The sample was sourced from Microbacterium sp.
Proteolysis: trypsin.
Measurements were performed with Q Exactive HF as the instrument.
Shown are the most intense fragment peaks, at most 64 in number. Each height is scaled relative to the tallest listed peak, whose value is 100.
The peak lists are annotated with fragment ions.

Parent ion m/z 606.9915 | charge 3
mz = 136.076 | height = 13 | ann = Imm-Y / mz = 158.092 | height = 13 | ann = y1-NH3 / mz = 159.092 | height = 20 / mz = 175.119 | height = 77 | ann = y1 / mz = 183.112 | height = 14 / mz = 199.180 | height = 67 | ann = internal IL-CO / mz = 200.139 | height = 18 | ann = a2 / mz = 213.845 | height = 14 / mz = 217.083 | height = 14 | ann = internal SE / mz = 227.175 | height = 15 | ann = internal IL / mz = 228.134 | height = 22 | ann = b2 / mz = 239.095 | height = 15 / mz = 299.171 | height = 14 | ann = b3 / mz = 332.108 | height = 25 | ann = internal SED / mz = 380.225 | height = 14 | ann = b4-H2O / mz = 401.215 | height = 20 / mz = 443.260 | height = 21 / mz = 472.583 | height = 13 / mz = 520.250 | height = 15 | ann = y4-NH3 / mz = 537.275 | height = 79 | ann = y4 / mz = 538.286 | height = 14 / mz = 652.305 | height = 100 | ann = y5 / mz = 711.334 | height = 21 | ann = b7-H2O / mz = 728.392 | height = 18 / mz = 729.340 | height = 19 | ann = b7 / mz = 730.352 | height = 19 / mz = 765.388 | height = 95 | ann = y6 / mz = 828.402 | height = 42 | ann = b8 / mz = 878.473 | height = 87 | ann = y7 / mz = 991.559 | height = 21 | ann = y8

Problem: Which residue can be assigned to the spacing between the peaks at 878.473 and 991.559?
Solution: Gap of 113.086 observed, consistent with residue mass 113.084 for leucine or isoleucine (L/I).

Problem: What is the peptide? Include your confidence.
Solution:
1. QVAVSEDVILIDQYAR | 99%

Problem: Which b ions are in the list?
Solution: b2, b3, b7 and b8.

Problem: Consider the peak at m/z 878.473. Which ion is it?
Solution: What appears at m/z 878.473 is y7, namely the last 7 residues (LIDQYAR), charge 1+.